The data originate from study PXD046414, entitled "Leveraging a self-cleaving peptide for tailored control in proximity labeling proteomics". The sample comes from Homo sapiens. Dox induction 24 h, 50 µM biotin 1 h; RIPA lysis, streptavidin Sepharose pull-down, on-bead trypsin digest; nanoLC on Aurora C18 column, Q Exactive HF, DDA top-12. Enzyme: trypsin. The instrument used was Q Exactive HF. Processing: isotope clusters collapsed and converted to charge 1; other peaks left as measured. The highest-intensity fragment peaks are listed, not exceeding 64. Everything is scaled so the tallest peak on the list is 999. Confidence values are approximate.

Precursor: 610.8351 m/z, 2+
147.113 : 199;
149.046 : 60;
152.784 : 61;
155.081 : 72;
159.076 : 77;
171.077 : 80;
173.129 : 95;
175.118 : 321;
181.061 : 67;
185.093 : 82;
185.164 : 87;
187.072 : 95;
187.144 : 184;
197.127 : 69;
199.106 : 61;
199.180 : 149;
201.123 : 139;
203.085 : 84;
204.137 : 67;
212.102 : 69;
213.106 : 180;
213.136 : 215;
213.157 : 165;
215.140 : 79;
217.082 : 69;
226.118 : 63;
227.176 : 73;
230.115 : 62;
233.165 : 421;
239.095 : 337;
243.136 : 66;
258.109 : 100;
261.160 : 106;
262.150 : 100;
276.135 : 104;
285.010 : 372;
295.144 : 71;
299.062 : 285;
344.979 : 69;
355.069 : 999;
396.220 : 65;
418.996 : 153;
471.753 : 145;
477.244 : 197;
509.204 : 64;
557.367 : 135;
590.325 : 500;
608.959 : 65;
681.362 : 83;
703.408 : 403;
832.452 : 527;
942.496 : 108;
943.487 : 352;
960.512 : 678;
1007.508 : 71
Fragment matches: 175.12: y(1) | 199.18: internal IL-CO | 215.14: internal EI-CO | 227.18: internal IL | 230.12: internal QE-CO | 233.17: a(2) | 243.14: internal EI | 258.11: internal QE | 261.16: b(2) | 262.15: y(2) | 276.14: internal FQ | 471.75: y(8)-H2O²⁺ | 477.24: y(4) | 590.33: y(5) | 703.41: y(6) | 832.45: y(7) | 942.50: b(8)-NH3 | 943.49: y(8)-NH3 | 960.51: y(8)
Ranked matches:
1. LFQEILNTSR (99%)
Mods: none | Elemental formula: C54H89N15O17 | Precursor error: -0.4 ppm | Bond coverage: 7 of 9 | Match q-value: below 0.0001 | Residues whose order the peaks leave open: L1-F2, N7-T8